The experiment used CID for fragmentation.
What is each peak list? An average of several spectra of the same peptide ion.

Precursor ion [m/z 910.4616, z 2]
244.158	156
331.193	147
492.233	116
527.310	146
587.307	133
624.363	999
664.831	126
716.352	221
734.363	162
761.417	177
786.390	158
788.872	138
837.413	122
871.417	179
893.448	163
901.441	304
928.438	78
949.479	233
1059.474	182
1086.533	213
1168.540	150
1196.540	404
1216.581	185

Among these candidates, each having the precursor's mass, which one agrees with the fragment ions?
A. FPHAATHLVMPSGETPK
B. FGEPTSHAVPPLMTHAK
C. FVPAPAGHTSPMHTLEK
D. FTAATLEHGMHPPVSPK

D
Number of matched b and y ions: 3 for A, 2 for B, 2 for C and 16 for D.

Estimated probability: 99%
Explained peaks: y2+ 244.158, y3+ 331.193, y5+ 527.310, y6+ 624.363, y7+ 761.417, y9+ 949.479, y10+ 1086.533, y12++ 664.831, y15++ 786.390, b5+ 492.233, b7+ 734.363, b8+ 871.417, b9+ 928.438, b10+ 1059.474, b11+ 1196.540, b15++ 788.872, b6-H2O+ 587.307, b7-H2O+ 716.352, a11+ 1168.540, parent-H2O++ 901.441